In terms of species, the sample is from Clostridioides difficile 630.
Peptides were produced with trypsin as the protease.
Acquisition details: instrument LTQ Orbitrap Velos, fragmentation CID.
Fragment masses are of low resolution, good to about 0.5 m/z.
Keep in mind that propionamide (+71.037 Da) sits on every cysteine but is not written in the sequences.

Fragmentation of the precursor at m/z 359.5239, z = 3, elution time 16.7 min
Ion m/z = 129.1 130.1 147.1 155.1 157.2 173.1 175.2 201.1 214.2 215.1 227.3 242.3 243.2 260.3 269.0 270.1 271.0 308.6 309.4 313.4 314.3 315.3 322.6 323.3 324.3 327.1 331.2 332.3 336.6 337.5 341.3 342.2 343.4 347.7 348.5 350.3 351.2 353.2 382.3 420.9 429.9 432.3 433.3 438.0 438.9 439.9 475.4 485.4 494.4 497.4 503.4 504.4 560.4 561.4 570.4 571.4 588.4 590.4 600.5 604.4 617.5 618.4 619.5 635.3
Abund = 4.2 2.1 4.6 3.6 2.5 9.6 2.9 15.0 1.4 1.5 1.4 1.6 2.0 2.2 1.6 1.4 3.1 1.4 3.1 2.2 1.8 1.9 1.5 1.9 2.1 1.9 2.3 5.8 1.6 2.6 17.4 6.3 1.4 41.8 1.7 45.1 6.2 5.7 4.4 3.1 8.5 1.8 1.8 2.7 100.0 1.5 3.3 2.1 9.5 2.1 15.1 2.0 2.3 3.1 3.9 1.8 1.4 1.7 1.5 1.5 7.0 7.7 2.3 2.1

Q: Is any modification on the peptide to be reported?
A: No reportable modification.

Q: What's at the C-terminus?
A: Lysine, symbol K.

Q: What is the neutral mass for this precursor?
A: Result 1075.550 Da; calc: (m/z − 1.00728) × 3.

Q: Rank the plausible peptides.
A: {"AELKDSTGQK": "99%"}

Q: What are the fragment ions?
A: y8^2+ (438.9) | y9^2+ (503.4) | b2 (201.1) | a2 (173.1) | y9-H2O^2+ (494.4) | y8-H2O^2+ (429.9) | y3 (332.3) | y1 (147.1) | y7^2+ (382.3) | y6 (635.3)

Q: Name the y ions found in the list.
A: y1, y3, y6, y7, y8 and y9.

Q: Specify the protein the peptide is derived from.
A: DNA-directed RNA polymerase subunit beta' (rpoC, Q18CF3), residues 193 to 202.

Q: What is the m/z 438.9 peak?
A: The peak at m/z 438.9 is assigned to y8^2+, which represents the last 8 residues (LKDSTGQK), charge 2+.